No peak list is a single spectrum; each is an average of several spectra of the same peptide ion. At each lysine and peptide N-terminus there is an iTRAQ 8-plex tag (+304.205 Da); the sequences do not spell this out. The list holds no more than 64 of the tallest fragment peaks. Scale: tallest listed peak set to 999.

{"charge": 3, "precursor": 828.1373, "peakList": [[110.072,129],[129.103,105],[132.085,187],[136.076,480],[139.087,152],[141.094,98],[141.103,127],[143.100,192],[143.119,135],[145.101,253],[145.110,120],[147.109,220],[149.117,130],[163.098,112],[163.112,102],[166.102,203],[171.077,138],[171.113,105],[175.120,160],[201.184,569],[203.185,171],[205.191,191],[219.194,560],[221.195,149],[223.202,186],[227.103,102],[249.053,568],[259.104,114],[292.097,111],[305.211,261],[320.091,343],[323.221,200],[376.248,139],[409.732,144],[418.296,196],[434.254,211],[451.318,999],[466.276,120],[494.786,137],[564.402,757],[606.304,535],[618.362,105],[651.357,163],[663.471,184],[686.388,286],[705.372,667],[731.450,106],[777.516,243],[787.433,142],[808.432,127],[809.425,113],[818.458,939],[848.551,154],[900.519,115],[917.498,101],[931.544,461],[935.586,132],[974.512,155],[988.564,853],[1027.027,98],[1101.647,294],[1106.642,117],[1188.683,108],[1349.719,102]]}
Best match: EGDVLLGISTSGNSANVIK - near certain, 99%
Modified residues: only the fixed ones | Monoisotopic mass: 2481.3900 Da | Matched intensity: 46% | Cleavages seen: 15 of 18 | From protein: Phosphoheptose isomerase (gmhA, P63224) | Protein's organism: Escherichia coli
Interpreted peaks: y1 +K 451.318 | y2 +I 564.402 | y3 +V 663.471 | y4 +N 777.516 | y5 +A 848.551 | y6 +S 935.586 | y8 +GN 1106.642 | b1 +E 434.254 | b3 +GD 606.304 | b4 +V 705.372 | b5 +L 818.458 | b6 +L 931.544 | b7 +G 988.564 | b8 +I 1101.647 | b9 +S 1188.683 | int(LG-28) 143.119 | int(LG) 171.113 | int(SGN) 259.104 | whole tag 305.211

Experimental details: Sample organism: Escherichia coli. Fragmentation was carried out by HCD.